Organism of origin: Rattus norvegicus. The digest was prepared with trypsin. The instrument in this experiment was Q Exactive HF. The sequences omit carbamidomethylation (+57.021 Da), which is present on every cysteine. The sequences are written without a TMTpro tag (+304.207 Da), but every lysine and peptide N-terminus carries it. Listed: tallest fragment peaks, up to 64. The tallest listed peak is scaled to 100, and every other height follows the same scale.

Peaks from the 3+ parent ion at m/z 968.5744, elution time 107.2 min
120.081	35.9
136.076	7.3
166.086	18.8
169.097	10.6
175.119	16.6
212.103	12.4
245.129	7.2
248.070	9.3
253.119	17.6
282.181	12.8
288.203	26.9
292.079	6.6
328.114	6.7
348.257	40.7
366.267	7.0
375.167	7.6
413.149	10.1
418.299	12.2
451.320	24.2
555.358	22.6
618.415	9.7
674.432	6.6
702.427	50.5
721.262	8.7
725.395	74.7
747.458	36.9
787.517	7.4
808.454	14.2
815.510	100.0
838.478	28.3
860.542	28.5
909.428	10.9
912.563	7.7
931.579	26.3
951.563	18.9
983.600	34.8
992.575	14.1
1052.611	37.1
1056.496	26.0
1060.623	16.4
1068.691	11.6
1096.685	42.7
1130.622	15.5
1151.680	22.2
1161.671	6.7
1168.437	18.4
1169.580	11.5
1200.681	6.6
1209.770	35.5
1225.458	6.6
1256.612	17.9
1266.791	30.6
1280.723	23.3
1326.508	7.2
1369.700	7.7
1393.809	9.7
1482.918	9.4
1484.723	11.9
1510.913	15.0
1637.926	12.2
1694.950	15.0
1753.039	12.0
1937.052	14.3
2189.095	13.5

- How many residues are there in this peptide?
  23 residues long.

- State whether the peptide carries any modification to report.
  No modification to report.

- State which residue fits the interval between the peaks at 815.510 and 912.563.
  The separation is 97.053, consistent with proline (P) at residue mass 97.053.

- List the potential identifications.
  LHFIPALIGPFLEVTLIPQPDLR
Match confidence: very high, 99%
Alternative assignments: none

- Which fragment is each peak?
  815.510 is b4 | 725.395 is y6 | 702.427 is b3 | 1096.685 is b7 | 1052.611 is y9 | 120.081 is F immonium | 1209.770 is b8 | 983.600 is b6 | 1266.791 is b9 | 838.478 is y7 | 288.203 is y2 | 1280.723 is y11 | 555.358 is b2 | 1151.680 is y10 | 951.563 is y8 | 175.119 is y1 | 1510.913 is b11 | 1694.950 is y15 | 282.181 is int. IPA | 418.299 is b1 | 1637.926 is y14 | 1753.039 is b13 | 1068.691 is a7 | 169.097 is int. PA | 1393.809 is y12 | 1482.918 is a11 | 912.563 is b5 | 787.517 is a4 | 245.129 is int. PF | 674.432 is a3

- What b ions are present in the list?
  b1, b2, b3, b4, b5, b6, b7, b8, b9, b11 and b13.